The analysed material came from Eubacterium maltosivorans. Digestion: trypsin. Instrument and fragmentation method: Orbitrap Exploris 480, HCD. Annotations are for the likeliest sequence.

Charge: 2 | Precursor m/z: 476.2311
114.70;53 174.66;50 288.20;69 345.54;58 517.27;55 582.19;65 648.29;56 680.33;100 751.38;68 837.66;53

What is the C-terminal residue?
The residue is arginine (R).

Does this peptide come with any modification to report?
No, there is none to report.

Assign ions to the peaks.
288.20	y2 +LR
517.27	y4 +ND
680.33	y5 +Y
751.38	y6 +A

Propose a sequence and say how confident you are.
EAAYNDLR (99%)

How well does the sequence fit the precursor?
That is an error of +2.0 ppm, since the calculated m/z is 476.2302.

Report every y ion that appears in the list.
y2, y4, y5 and y6.

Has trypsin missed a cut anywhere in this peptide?
No missed cleavages.